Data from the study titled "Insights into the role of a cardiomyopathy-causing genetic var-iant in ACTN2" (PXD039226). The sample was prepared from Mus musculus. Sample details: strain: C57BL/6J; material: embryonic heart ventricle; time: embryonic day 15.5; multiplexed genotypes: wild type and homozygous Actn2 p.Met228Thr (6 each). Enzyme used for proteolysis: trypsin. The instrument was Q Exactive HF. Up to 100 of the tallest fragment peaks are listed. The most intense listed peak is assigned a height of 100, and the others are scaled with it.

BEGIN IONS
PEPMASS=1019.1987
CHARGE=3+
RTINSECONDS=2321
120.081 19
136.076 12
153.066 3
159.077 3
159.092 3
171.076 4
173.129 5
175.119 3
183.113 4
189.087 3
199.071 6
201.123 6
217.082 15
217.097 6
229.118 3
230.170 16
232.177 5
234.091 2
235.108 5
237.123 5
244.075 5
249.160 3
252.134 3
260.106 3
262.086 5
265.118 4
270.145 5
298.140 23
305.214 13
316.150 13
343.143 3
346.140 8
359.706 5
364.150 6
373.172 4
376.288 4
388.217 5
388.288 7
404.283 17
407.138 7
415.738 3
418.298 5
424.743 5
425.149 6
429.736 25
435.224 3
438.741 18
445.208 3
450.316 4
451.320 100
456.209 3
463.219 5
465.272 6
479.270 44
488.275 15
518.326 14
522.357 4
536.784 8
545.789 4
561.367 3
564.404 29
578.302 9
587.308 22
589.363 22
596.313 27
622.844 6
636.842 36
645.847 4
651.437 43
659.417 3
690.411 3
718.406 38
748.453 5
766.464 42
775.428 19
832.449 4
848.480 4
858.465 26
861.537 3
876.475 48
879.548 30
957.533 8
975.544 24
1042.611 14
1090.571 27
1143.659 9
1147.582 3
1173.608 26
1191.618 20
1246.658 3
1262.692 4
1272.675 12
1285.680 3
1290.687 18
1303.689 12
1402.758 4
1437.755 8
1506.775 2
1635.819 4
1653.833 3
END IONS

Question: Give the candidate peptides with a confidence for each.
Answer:
1) [TMTpro]-VNAEGTVDTVFSEVC[Carbamidomethyl]TYLDSLK[TMTpro] (prob. 0.99)

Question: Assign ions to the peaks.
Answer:
F immonium 120.081
Y immonium 136.076
int. GT 159.077
int. TV-CO 173.129
int. TV-H2O 183.113
int. DT-CO 189.087
int. DT-H2O 199.071
int. TV 201.123
int. DT 217.082
int. FS-H2O 217.097
int. EV 229.118
int. C[Carbamidomethyl]T-CO 234.091
int. FS 235.108
int. TY-CO 237.123
int. C[Carbamidomethyl]T-H2O 244.075
int. VC[Carbamidomethyl] 260.106
int. C[Carbamidomethyl]T 262.086
int. TY 265.118
int. TVD-H2O 298.140
tag ion 305.214
int. TVD 316.150
int. FSE-H2O 346.140
int. FSE 364.150
int. GTVD 373.172
a1 376.288
b1 404.283
int. C[Carbamidomethyl]TY-H2O 407.138
int. C[Carbamidomethyl]TY 425.149
int. TVFS 435.224
y1 451.320
int. DTVF 463.219
b2 518.326
a3 561.367
y2 564.404
b3 589.363
y3 651.437
a4 690.411
b4 718.406
y4-H2O 748.453
y4 766.464
b5 775.428
a6 848.480
b6-H2O 858.465
y5-H2O 861.537
b6 876.475
y5 879.548
b7-H2O 957.533
b7 975.544
y6 1042.611
b8 1090.571
y7 1143.659
b9-H2O 1173.608
b9 1191.618
a10 1262.692
b10-H2O 1272.675
y8-H2O 1285.680
b10 1290.687
y8 1303.689
y9 1402.758
b11 1437.755
b12-H2O 1506.775
b13-H2O 1635.819
b13 1653.833

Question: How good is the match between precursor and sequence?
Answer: Theory gives m/z 1019.1978; the error is then +0.9 ppm.